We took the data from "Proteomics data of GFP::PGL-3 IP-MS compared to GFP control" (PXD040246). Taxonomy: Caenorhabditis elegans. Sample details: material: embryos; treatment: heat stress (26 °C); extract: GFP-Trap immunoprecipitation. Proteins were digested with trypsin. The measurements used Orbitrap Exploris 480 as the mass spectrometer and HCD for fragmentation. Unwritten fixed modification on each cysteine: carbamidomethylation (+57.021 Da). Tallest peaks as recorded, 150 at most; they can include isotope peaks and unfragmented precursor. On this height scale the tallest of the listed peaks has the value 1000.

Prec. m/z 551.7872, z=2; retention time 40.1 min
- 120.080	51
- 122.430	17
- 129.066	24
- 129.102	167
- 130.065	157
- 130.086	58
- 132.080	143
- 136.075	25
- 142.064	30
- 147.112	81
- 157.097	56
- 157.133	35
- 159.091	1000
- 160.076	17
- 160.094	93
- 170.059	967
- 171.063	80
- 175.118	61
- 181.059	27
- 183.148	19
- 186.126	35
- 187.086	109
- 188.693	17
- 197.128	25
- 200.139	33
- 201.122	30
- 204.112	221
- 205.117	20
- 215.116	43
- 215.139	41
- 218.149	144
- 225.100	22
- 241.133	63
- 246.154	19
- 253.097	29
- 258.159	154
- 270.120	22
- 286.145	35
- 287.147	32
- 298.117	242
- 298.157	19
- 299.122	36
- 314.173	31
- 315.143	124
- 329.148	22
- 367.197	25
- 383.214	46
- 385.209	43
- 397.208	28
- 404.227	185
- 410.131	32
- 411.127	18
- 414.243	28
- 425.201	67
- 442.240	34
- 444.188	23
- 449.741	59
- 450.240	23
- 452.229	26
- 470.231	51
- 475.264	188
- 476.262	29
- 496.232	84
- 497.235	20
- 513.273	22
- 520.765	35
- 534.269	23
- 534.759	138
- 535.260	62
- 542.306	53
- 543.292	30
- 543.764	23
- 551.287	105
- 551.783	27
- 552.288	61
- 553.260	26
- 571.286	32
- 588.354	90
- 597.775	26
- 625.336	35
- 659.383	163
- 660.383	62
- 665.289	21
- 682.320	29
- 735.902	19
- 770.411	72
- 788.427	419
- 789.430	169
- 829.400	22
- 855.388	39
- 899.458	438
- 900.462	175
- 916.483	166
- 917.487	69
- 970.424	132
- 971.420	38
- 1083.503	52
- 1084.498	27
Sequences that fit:
  WQEAIAWAK [99%]
Elemental formula: C53H75N13O13
Bond coverage: 8 of 8
Protein: TOG domain-containing protein (gcn-1, B3CJ34)
Taxon: Caenorhabditis elegans
Neutral mass: 1101.560 Da
Fragment assignments: 147.112 = y1; 218.149 = y2; 404.227 = y3; 475.264 = y4; 588.354 = y5; 659.383 = y6; 788.427 = y7; 916.483 = y8; 315.143 = b2; 444.188 = b3; 129.102 = y1-18; 130.086 = y1-17; 200.139 = y2-18; 201.122 = y2-17; 770.411 = y7-18; 899.458 = y8-17; 449.741 = y8-18(2+); 298.117 = b2-17; 682.320 = b6-17; 551.783 = prec(2+); 385.209 = internal EAIA; 442.240 = internal AIAW; 159.091 = Imm-W; 160.094 = Imm-W 13C; 299.122 = b2-17 13C; 450.240 = y8-18(2+) 13C; 660.383 = y6 13C; 789.430 = y7 13C; 900.462 = y8-17 13C; 917.487 = y8 13C